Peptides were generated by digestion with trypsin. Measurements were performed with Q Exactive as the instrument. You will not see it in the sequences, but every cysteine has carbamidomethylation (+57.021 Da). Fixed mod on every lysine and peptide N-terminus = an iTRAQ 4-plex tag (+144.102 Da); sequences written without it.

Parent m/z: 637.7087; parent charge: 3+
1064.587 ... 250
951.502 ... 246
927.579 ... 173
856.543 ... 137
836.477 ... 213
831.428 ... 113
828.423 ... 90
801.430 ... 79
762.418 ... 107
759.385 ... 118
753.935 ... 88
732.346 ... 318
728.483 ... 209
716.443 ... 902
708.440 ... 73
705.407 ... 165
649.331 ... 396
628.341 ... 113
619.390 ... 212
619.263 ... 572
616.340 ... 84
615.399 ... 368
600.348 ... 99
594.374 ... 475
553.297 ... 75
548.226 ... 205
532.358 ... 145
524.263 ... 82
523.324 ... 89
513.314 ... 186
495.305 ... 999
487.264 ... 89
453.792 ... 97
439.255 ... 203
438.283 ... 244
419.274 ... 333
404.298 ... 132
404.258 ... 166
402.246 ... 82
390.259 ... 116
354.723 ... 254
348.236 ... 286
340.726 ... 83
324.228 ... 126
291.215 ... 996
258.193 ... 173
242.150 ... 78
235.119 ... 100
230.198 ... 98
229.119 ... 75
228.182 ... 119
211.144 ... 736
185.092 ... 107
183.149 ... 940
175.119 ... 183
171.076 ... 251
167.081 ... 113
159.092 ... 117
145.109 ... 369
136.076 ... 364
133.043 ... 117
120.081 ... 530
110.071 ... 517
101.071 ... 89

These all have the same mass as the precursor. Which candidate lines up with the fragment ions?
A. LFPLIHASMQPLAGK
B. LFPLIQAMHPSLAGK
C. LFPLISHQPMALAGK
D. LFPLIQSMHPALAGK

Candidate B, LFPLIQAMHPSLAGK. Ion types: b and y; matched: 9 for A, 13 for B, 9 for C and 10 for D.

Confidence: confident, 99%
Ion assignments: 291.215 y1; 716.443 y6; 120.081 imm(F); 110.071 imm(H); 145.109 tag ion; 615.399 b4; 419.274 y3; 348.236 y2; 836.477 y7-NH3; 619.390 y5; 728.483 b5; 258.193 b1; 927.579 b7; 705.407 y12++; 532.358 y4; 856.543 b6; 324.228 int. PLI; 230.198 a1; 101.071 imm(Q); 523.324 int. PLIQA; 753.935 y13++; 402.246 y3-NH3; 242.150 int. LAG